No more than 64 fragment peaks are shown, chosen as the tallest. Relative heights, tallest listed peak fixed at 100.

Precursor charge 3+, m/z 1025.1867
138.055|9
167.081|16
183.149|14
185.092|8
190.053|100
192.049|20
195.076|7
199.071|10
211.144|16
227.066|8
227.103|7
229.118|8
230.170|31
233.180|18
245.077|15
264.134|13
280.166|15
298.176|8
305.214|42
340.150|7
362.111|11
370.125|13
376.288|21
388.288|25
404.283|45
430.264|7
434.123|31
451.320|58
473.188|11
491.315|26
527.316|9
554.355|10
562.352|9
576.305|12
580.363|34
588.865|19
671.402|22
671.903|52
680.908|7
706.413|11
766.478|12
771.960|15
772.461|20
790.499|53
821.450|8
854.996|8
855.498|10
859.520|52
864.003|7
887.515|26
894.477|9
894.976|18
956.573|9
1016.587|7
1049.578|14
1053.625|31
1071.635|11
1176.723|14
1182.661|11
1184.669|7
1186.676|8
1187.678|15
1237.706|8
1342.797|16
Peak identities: 451.320: y1, 580.363: y2, 790.499: y4, 576.305: y7++, 404.283: b1, 491.315: b2, 554.355: b5++, 562.352: y2-H2O, 859.520: y5-H3PO4, 430.264: y5-H3PO4++, 956.573: y6-H3PO4, 1053.625: y7-H3PO4, 527.316: y7-H3PO4++, 1237.706: y9-H3PO4, 1176.723: b6-H3PO4, 588.865: b6-H3PO4++, 680.908: b8-H3PO4++, 376.288: a1, 280.166: internal PSL-H2O, 298.176: internal PSL, 362.111: internal PPS[Phospho], 305.214: intact tag
Candidate: [TMTpro]-VSPSK[TMTpro]S[Phospho]PSLS[Phospho]PSPPS[Phospho]PLEK[TMTpro]
Match confidence: 80%
Runners-up: [TMTpro]-VSPSK[TMTpro]S[Phospho]PSLSPS[Phospho]PPS[Phospho]PLEK[TMTpro] (confidence 10%)
Species: Homo sapiens
Neutral mass: 3072.538 Da

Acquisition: Derived from Homo sapiens. Experimental condition: material: cortical organoids. Proteolytic enzyme: trypsin. Peptides were fragmented with HCD and the spectra were recorded on Orbitrap Fusion Lumos.